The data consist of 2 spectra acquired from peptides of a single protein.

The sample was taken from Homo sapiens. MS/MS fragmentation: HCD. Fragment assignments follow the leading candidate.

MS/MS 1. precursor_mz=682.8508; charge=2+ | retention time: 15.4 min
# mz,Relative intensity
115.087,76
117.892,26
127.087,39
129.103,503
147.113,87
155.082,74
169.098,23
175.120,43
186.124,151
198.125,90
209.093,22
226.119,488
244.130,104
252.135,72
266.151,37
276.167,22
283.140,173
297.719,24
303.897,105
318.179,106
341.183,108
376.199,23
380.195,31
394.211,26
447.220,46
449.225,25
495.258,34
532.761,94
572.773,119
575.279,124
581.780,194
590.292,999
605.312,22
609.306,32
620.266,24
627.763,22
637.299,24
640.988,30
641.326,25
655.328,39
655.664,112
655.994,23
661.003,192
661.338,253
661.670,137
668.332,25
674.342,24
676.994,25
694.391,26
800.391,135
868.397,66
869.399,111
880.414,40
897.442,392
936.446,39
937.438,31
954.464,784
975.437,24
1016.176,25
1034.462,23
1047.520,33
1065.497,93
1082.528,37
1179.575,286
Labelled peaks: 147.113 = y1 +K | 318.179 = y3 +GN | 447.220 = y4 +E | 575.279 = y5 +Q | 800.391 = y7 +PQ | 897.442 = y8 +P | 449.225 = y8 2+ | 954.464 = y9 +G | 1082.528 = y10 +Q | 1179.575 = y11 +P | 590.292 = y11 2+ | 186.124 = b2 +GK | 1047.520 = b10 | 129.103 = y1-H2O | 244.130 = y2-NH3 | 880.414 = y8-NH3 | 936.446 = y9-H2O | 937.438 = y9-NH3 | 1065.497 = y10-NH3 | 532.761 = y10-H2O 2+ | 581.780 = y11-NH3 2+ | 169.098 = b2-NH3 | 266.151 = b3-NH3 | 394.211 = b4-NH3 | 674.342 = parent-NH3 2+ | 127.087 = internal-GP-CO | 155.082 = internal-GP | 198.125 = internal-PQ-CO | 226.119 = internal-PQ | 252.135 = internal-GPP | 283.140 = internal-PQG | 380.195 = internal-PQGP | 637.299 = internal-PPQQEG
Possible peptides:
* GKPQGPPQQEGNK - 99%

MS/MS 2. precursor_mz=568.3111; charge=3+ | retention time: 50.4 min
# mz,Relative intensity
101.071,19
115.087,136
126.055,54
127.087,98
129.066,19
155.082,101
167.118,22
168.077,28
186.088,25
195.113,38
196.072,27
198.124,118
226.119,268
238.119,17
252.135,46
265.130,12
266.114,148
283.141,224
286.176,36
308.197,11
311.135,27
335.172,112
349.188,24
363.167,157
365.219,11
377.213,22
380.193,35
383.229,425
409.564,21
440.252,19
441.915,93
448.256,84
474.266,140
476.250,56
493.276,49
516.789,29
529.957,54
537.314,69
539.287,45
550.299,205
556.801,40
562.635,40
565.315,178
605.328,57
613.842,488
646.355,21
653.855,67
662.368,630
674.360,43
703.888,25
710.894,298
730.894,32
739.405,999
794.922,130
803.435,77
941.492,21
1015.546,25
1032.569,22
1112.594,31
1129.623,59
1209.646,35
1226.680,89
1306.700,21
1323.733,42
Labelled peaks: 537.314 = y5 | 1032.569 = y10 | 516.789 = y10 2+ | 1129.623 = y11 +P | 565.315 = y11 2+ | 1226.680 = y12 +P | 613.842 = y12 2+ | 1323.733 = y13 +P | 662.368 = y13 2+ | 710.894 = y14 2+ +P | 474.266 = y14 3+ | 739.405 = y15 2+ +G | 493.276 = y15 3+ | 803.435 = y16 2+ +Q | 226.119 = b2 +PQ | 283.141 = b3 +G | 380.193 = b4 +P | 1015.546 = y10-NH3 | 1112.594 = y11-NH3 | 556.801 = y11-NH3 2+ | 1209.646 = y12-NH3 | 605.328 = y12-NH3 2+ | 1306.700 = y13-NH3 | 653.855 = y13-NH3 2+ | 730.894 = y15-NH3 2+ | 794.922 = y16-NH3 2+ | 265.130 = b3-H2O | 266.114 = b3-NH3 | 363.167 = b4-NH3 | 198.124 = a2 | 562.635 = parent-NH3 3+ | 127.087 = internal-GP-CO | 155.082 = internal-GP | 167.118 = internal-PP-CO | 186.088 = internal-QG | 195.113 = internal-PP | 252.135 = internal-GPP | 349.188 = internal-GPPP | 101.071 = imm(Q)
Possible peptides:
* PQGPPPPPQGGRPPRPA - 99%

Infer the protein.
Basic salivary proline-rich protein 4 (PRB4, P10163).

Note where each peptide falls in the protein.
GKPQGPPQQEGNK (244-256), PQGPPPPPQGGRPPRPA (287-303).

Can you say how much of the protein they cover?
A total of 30 of 310 residues (10%).